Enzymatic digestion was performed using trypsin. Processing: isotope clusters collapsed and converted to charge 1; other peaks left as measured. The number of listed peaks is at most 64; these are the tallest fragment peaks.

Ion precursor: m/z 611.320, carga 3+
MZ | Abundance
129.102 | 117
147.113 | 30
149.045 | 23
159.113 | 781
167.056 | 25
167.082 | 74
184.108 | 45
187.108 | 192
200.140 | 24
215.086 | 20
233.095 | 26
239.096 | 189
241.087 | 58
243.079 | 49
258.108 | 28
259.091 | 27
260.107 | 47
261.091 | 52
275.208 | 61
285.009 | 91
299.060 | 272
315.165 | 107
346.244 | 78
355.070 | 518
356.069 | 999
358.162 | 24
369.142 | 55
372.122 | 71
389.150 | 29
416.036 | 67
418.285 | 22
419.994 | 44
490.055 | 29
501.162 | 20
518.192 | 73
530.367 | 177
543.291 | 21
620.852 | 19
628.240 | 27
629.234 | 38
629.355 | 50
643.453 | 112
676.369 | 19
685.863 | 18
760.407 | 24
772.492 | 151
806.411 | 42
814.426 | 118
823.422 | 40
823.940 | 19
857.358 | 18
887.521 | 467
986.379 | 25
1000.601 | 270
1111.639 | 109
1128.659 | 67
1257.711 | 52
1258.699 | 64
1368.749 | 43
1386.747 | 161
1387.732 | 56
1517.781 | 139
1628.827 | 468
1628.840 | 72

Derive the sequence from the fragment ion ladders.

At charge 3+, a precursor m/z of 611.320 gives a neutral mass of 1830.938 Da.

y series, read from the C-terminus, starting from water plus a proton (19.018):
y1 147.113: +128.095 = K
y2 275.208: +128.095 = K
y3 346.244: +71.036 = A
y5 530.367: +184.123 = a gap (could be A + L/I, in either order)
y6 643.453: +113.086 = L/I
y7 772.492: +129.039 = E
y8 887.521: +115.029 = D
y9 1000.601: +113.080 = L/I
y10 1128.659: +128.058 = Q
y11 1257.711: +129.052 = E
y12 1386.747: +129.036 = E
y13 1517.781: +131.034 = M
The last y ion falls 314.16 short of MH+, which corresponds to a gap (could be K + W, in either order)

The b ions, taken from the N-terminus, build up from a proton (1.007):
b2 187.108: +186.101 = a gap (could be S + V, in either order)
b3 315.165: +128.057 = Q

These singly charged ions give only part of the sequence: <gap 186.101>QMEEQLDEL<gap 184.123>AKK. L stands for leucine or isoleucine, which have the same mass.

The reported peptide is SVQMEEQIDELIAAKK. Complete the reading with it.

SV accounts for the 186.101 gap (calc. 186.100).
IA accounts for the 184.123 gap (calc. 184.121).
Whole peptide: calculated 1830.940 Da, measured 1830.938.

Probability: 99%
Peak identities: 129.102 is y1-H2O | 147.113 is y1 | 159.113 is a2 | 187.108 is b2 | 200.140 is int(AK) | 233.095 is int(ME-CO) | 243.079 is int(ME-H2O) | 258.108 is int(EQ) | 259.091 is int(EE) | 260.107 is int(QM) | 261.091 is int(ME) | 275.208 is y2 | 315.165 is b3 | 346.244 is y3 | 358.162 is int(IDE) | 389.150 is int(QME) | 518.192 is int(QMEE) | 530.367 is y5 | 629.355 is y11++ | 643.453 is y6 | 772.492 is y7 | 814.426 is y14-H2O++ | 823.422 is y14++ | 887.521 is y8 | 1000.601 is y9 | 1111.639 is y10-NH3 | 1128.659 is y10 | 1257.711 is y11 | 1368.749 is y12-H2O | 1386.747 is y12 | 1517.781 is y13 | 1628.827 is y14-NH3